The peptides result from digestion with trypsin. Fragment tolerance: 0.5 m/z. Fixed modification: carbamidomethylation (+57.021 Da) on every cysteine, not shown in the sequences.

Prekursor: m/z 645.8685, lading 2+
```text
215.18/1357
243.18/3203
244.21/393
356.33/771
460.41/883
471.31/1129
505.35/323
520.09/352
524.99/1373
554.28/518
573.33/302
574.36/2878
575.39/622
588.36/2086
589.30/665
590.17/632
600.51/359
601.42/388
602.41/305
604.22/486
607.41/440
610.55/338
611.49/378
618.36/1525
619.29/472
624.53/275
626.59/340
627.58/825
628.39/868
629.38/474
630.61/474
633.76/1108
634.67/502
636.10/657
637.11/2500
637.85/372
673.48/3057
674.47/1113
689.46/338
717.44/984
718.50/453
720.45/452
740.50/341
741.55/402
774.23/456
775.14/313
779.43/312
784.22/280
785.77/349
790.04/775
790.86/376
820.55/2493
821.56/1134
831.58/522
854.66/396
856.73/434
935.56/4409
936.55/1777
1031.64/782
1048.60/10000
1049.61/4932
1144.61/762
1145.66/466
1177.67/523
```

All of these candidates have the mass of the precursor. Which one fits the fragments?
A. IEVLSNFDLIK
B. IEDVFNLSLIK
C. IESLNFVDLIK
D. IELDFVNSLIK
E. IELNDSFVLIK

D, IELDFVNSLIK.

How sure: 99%
Fragment annotation: 215.18 (a2) | 243.18 (b2) | 460.41 (y4) | 471.31 (b4) | 524.99 (y9^2) | 574.36 (y5) | 575.39 (y5 13C) | 618.36 (b5) | 619.29 (b5 13C) | 637.11 (p-H2O^2) | 673.48 (y6) | 674.47 (y6 13C) | 689.46 (a6) | 717.44 (b6) | 718.50 (b6 13C) | 820.55 (y7) | 821.56 (y7 13C) | 831.58 (b7) | 935.56 (y8) | 936.55 (y8 13C) | 1048.60 (y9) | 1049.61 (y9 13C) | 1144.61 (b10) | 1145.66 (b10 13C) | 1177.67 (y10)